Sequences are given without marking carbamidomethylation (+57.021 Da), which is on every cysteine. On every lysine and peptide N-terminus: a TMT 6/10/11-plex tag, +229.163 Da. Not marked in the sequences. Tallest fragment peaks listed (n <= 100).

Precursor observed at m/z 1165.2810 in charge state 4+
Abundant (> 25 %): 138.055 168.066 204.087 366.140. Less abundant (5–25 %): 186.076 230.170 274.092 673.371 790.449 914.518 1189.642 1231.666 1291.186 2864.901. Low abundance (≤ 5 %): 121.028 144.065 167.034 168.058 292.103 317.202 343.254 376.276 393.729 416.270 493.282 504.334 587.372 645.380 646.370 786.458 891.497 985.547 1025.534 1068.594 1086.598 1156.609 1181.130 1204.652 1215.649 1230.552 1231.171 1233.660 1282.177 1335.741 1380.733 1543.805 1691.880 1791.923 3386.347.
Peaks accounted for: 376.276 (y1) | 587.372 (y3) | 317.202 (b1) | 416.270 (b2) | 673.371 (b4) | 786.458 (b5) | 914.518 (b6) | 985.547 (b7) | 1086.598 (b8) | 1233.660 (b9) | 1380.733 (b10) | 1543.805 (b11) | 1791.923 (b13) | 1068.594 (b8-18) | 1215.649 (b9-18) | 645.380 (a4) | 138.055 (ox HexNAc fragment) | 144.065 (ox HexNAc fragment) | 168.066 (ox HexNAc-2H2O) | 186.076 (ox HexNAc-H2O) | 204.087 (ox HexNAc) | 274.092 (ox NeuAc-H2O) | 292.103 (ox NeuAc) | 366.140 (ox HexHexNAc) | 1189.642 (Y0(2+)) | 1291.186 (Y1(2+)) | 230.170 (whole tag)
Shortlist:
1) SVQEIQATFFYFTPN(HexNAc5Hex6NeuAc1)K selected as M+1 0.90
Molecular formula: C194[13C]8H312N28[15N]2O93
Monoisotopic mass: 4656.0816 Da
Share of listed intensity explained: 88%
Cleavages seen: 12 of 15
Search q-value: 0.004
Order not fixed by the main ion series: Q3-E4, F12-T13, P14-N15

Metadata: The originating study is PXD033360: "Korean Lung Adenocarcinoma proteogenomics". Species of origin: Homo sapiens. Recorded for this sample: material: lung tissue; clinical group: never-smoker lung adenocarcinoma without EGFR or ALK alteration; extract: tryptic peptides, high-pH reversed-phase fraction, global proteome; fraction: 15. Digested with trypsin. For these measurements the instrument was Q Exactive and fragmentation was done by HCD.